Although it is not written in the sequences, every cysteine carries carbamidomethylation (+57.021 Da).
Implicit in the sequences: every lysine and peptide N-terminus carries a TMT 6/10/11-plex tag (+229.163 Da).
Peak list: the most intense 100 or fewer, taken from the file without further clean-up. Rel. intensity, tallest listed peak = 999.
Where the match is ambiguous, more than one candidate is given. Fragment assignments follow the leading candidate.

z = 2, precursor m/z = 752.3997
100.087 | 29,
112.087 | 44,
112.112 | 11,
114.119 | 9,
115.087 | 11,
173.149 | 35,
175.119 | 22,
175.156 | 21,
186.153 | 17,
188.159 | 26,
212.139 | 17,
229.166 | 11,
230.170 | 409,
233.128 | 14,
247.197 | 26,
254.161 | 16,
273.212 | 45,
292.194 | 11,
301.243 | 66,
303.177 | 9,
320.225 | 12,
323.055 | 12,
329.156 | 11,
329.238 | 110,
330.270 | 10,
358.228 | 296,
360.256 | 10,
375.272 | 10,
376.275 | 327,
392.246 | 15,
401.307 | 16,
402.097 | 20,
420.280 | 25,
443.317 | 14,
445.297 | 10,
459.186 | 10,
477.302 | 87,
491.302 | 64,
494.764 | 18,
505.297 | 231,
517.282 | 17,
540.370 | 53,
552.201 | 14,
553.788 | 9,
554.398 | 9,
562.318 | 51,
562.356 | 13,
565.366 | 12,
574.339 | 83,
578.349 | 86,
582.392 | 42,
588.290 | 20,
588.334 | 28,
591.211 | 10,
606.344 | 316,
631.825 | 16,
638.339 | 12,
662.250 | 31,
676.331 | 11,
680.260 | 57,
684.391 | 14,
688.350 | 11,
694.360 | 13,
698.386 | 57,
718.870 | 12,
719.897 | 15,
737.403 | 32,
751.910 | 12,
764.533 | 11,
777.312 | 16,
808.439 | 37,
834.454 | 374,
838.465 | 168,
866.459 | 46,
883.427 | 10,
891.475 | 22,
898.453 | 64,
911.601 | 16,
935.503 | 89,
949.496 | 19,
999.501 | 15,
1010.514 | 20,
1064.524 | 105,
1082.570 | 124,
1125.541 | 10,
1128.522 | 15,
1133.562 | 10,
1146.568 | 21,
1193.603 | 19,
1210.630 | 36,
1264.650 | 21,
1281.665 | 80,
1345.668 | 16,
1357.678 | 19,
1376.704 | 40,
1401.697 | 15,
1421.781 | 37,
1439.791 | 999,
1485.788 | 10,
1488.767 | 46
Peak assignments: 376.275 y1+, 491.302 y2+, 638.339 y3+, 898.453 y5+, 999.501 y6+, 1146.568 y7+, 358.228 b1+, 505.297 b2+, 606.344 b3+, 866.459 b5+, 1128.522 b7+, 574.339 y3-CH4SO+, 737.403 y4-CH4SO+, 834.454 y5-CH4SO+, 935.503 y6-CH4SO+, 1082.570 y7-CH4SO+, 588.334 b3-H2O+, 949.496 b6-CH4SO+, 1064.524 b7-CH4SO+, 477.302 a2+, 578.349 a3+, 838.465 a5+, 230.170 cleaved tag
Best hit: QFTPYM[Oxidation]DK
Probability correct: 99%
PTMs: oxidation on M6 | Formula: C63[13C]8H108N12[15N]2O19S | Precursor error: +0.2 ppm | Matched intensity: 52% | Neutral mass: 1502.785 Da

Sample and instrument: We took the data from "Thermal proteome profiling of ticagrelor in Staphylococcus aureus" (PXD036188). The sample analysed here came from Staphylococcus aureus. The sample: tmt mix: ticagrelor doses and temperatures (2D thermal proteome profiling). Enzyme used for proteolysis: trypsin. For these measurements the instrument was Q Exactive.